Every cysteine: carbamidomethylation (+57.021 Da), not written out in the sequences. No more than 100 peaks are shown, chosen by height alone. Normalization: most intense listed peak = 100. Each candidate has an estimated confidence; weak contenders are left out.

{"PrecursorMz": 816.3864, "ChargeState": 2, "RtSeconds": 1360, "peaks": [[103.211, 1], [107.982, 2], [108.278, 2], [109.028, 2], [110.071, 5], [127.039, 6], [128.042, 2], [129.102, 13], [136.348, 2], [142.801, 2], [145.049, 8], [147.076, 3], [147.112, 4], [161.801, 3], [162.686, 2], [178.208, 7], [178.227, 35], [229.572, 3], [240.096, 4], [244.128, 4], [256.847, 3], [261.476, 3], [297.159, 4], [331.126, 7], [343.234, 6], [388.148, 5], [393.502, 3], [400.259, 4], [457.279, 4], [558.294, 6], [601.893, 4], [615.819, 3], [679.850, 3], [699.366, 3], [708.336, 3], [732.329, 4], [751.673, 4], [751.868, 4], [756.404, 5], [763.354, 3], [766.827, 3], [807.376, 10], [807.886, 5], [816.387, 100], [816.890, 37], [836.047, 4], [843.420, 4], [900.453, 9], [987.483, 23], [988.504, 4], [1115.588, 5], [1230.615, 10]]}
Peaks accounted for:
ion	m/z
y1+	147.11
y3+	343.23
y4+	400.26
y5+	457.28
y9+	699.37
y10+	756.40
y11+	843.42
y12+	900.45
y13+	987.48
y14+	1115.59
y14++	558.29
y15+	1230.62
y15++	615.82
y17++	679.85
y18++	708.34
y19++	751.87
b4+	331.13
b8+	732.33
y1-H2O+	129.10
p-H2O++	807.38
p++	816.39
DK internal	244.13
p++ isotope	816.89
Likeliest peptide: [Acetyl]-SSGGADKSGSGGGGAGGPVK (99%)
Elemental formula: C64H106N22O28
Precursor mass error: +2.2 ppm
Intensity explained: 67%
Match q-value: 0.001
Species: Hordeum vulgare
Neutral mass: 1630.758 Da
Stretches of unproven order: G12-A15, P18-V19

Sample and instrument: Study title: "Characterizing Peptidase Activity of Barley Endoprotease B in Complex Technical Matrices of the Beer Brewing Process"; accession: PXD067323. Organisms in this study: Hordeum vulgare subsp. vulgare and Komagataella phaffii. No enzymatic digestion preceded the measurement of these peptides. These are HCD spectra acquired on Orbitrap Fusion Lumos.